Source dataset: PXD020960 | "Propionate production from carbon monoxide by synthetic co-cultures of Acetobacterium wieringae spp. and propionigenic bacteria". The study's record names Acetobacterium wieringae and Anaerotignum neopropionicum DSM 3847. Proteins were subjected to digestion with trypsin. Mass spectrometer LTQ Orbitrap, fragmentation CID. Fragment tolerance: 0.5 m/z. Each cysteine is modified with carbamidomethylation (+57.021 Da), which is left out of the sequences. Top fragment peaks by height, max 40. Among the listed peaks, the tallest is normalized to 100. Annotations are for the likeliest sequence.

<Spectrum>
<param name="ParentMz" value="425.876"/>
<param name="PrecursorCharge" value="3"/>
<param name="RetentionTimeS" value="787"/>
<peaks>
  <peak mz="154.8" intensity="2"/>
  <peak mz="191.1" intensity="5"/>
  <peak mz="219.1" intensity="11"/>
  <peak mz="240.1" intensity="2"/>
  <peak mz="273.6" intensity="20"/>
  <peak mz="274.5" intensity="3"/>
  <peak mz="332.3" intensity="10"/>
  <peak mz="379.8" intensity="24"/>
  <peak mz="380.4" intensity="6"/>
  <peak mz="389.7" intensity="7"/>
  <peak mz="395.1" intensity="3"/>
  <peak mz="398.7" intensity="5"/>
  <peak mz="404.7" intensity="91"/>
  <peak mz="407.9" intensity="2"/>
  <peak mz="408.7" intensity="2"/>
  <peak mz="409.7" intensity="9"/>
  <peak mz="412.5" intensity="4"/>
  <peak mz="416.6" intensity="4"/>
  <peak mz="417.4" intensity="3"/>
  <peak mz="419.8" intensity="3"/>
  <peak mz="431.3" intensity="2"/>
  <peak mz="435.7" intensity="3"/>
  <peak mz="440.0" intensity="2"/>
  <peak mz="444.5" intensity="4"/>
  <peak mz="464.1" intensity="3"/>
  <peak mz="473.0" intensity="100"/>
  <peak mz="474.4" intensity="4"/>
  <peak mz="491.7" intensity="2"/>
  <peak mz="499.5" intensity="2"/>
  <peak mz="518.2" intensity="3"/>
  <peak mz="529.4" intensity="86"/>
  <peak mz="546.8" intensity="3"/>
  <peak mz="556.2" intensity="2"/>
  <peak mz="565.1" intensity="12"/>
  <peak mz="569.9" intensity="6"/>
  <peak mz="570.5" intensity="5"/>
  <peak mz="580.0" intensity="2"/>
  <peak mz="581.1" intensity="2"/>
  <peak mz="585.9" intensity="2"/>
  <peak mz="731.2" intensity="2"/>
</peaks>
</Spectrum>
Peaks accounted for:
| m/z | ion |
|---|---|
| 273.6 | y5 2+ |
| 379.8 | y7 2+ |
| 444.5 | y8 2+ |
| 473.0 | y9 2+ |
| 529.4 | y10 2+ |
| 565.1 | y11 2+ |
| 219.1 | b2 |
| 332.3 | b3 |
| 518.2 | b5 |
| 191.1 | a2 |
Top candidate: M(ox)ALGEPDASGRR - 99%
Formula: C50H86N18O19S
Theoretical neutral mass: 1274.6037 Da
Intensity explained: 59%
Cleavages seen: 6 of 11
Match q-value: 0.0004
Measured neutral mass: 1274.606 Da
Residues whose order the peaks leave open: P6-D7, A8-R12